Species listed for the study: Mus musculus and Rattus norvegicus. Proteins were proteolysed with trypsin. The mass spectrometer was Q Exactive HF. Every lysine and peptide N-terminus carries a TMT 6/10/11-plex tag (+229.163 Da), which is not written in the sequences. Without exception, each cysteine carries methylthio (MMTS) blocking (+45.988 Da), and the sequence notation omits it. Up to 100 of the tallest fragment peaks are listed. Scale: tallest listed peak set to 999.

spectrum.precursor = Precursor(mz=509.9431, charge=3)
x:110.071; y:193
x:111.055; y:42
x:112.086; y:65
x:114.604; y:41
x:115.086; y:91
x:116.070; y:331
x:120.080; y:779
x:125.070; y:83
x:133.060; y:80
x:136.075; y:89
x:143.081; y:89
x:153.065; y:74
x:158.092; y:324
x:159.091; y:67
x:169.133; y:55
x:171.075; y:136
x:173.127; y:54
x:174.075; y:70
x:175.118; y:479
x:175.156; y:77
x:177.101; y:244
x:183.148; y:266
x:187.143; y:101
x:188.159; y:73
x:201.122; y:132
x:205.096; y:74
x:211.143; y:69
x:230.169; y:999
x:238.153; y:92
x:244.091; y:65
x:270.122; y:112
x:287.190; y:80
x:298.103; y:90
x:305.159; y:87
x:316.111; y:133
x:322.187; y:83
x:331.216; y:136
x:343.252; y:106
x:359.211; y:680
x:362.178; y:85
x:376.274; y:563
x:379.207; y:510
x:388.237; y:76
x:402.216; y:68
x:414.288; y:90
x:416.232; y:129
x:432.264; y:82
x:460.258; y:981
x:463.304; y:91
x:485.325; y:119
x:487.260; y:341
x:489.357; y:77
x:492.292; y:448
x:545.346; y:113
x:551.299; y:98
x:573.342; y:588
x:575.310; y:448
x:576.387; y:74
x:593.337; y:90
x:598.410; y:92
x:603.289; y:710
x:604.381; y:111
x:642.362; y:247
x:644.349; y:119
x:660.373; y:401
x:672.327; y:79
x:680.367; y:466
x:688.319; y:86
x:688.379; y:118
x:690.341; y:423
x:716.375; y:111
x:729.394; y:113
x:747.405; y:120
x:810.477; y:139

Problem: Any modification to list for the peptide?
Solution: No modification to report.

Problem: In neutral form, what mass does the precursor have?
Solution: Using (m/z − 1.00728) × 3, the mass is 1526.807 Da.

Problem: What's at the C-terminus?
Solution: Arginine (R).

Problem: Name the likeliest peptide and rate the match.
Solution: ETLSSTSTLGFR - firm

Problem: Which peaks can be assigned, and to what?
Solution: 175.118: y1, 322.187: y2, 379.207: y3, 492.292: y4, 593.337: y5, 680.367: y6, 359.211: b1, 460.258: b2, 573.342: b3, 660.373: b4, 747.405: b5, 158.092: y1-NH3, 305.159: y2-NH3, 362.178: y3-NH3, 642.362: b4-H2O, 729.394: b5-H2O, 331.216: a1, 432.264: a2, 545.346: a3, 173.127: int. LS-CO, 177.101: int. GF-CO, 201.122: int. LS, 205.096: int. GF, 112.086: immonium R-NH3, 120.080: immonium F, 230.169: tag ion

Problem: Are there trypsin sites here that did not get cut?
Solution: Missed cleavages: none.

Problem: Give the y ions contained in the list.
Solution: y1, y2, y3, y4, y5 and y6.